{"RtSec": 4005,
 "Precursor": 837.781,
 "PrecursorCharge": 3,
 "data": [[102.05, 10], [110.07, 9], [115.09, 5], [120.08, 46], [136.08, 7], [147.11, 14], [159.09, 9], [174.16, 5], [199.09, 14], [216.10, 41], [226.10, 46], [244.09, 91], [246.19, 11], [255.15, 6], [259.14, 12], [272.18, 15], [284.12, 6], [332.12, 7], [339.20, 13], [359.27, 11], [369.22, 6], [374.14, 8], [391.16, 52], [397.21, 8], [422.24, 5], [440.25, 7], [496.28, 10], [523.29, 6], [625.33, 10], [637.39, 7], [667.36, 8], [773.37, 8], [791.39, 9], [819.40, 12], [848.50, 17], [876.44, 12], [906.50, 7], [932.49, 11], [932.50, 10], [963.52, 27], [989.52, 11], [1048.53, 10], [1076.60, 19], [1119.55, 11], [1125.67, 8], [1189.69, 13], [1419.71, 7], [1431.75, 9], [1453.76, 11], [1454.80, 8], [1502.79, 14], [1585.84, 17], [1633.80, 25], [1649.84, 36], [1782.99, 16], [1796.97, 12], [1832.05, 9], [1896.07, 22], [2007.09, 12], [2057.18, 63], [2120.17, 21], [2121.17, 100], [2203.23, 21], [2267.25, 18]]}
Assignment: NEFPQLTVQHQLIDSAAM[+15.9949]ILVK
How sure: 99%
Modified residues: oxidation on M18; Bonds covered: 11 of 21; Precursor neutral mass: 2510.321 Da
Assigned peaks: 102.05 E immonium | 110.07 H immonium | 120.08 F immonium | 147.11 y1 | 216.10 a2 | 244.09 b2 | 339.20 internal PQL | 359.27 y3 | 374.14 b3-NH3 | 391.16 b3 | 440.25 internal PQLT | 848.50 y8 | 963.52 y9 | 1076.60 y10 | 1189.69 y11 | 1454.80 y13 | 1782.99 y16 | 1896.07 y17 | 2007.09 y18-NH3 | 2057.18 y19-CH4SO | 2121.17 y19

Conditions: The proteins were cleaved with trypsin.